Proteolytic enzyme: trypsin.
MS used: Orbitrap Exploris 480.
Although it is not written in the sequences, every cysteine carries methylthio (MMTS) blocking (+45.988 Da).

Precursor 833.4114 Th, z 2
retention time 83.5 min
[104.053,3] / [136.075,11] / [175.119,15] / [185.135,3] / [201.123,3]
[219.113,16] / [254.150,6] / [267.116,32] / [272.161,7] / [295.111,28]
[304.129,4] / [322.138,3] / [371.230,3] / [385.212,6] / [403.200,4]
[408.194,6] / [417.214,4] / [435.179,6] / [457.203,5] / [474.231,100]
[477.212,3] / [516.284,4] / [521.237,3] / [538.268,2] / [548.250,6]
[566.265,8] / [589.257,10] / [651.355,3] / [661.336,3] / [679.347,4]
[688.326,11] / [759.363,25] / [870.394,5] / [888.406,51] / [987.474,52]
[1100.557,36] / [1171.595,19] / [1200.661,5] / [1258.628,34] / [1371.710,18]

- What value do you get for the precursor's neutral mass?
  Computed: 1664.808 Da. Method: (m/z − 1.00728) × 2.

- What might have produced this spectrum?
  YMLSALVEAVDPSDR (99%)

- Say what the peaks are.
  104.053  Imm-M
136.075  Imm-Y
175.119  y1
201.123  internal LS
254.150  internal LSA-H2O
267.116  a2
272.161  internal LSA
295.111  b2
371.230  internal SALV
403.200  internal MLSA
408.194  b3
457.203  y4-NH3
474.231  y4
477.212  b4-H2O
538.268  a5
548.250  b5-H2O
566.265  b5
589.257  y5
651.355  a6
661.336  b6-H2O
679.347  b6
688.326  y6
759.363  y7
870.394  y8-H2O
888.406  y8
987.474  y9
1100.557  y10
1171.595  y11
1258.628  y12
1371.710  y13